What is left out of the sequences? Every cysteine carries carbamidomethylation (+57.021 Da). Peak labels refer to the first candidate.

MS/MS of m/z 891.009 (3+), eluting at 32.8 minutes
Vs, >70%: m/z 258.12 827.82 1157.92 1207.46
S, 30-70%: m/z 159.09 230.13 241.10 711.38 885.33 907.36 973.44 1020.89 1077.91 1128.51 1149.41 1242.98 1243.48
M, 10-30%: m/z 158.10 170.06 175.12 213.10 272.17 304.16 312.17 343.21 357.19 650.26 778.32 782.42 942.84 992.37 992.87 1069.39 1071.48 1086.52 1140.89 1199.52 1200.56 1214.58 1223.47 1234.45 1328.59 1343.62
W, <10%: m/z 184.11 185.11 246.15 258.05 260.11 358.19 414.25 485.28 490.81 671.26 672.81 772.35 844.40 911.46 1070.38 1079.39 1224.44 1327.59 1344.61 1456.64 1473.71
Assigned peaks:
m/z 175.12: y1
m/z 304.16: y2
m/z 650.26: y5
m/z 778.32: y6
m/z 907.36: y7
m/z 1223.47: y10
m/z 827.82: y13^2
m/z 885.33: y14^2
m/z 942.84: y15^2
m/z 992.37: y16^2
m/z 1020.89: y17^2
m/z 1077.91: y18^2
m/z 1157.92: y19^2
m/z 1207.46: y20^2
m/z 1242.98: y21^2
m/z 258.12: b2
m/z 357.19: b3
m/z 1069.39: y18-NH3^2
m/z 1149.41: y19-NH3^2
m/z 1234.45: y21-NH3^2
m/z 671.26: b6-NH3
m/z 230.13: a2
m/z 260.11: internal VC
m/z 159.09: immonium W
m/z 992.87: y16^2 isotope
m/z 1243.48: y21^2 isotope
Candidates, best first: {"WAVCNGVDDCRDNSDEQGCEER": "high, 99%"}
Modified residues: only the fixed ones | Chemical formula: C102H155N35O44S3 | Calculated monoisotopic mass: 2670.0129 Da | Explained intensity: 64% | Bond coverage: 15 of 21 | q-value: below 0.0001 | From protein: Low-density lipoprotein receptor-related protein 2 (LRP2, P98164) | Protein positions: 3696-3717 | Measured neutral mass: 2670.005 Da | Residues the ladder does not order: C10-D12, N13-D15, G18-E20

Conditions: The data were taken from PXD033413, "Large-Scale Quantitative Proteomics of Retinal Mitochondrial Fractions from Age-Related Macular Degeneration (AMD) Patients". Organism of origin: Homo sapiens. Conditions of this sample: material: retinal pigment epithelium, organelle-enriched fraction; clinical group: early AMD (Minnesota Grading System stage 2). Cleaved with trypsin. The instrument was Orbitrap Fusion Lumos.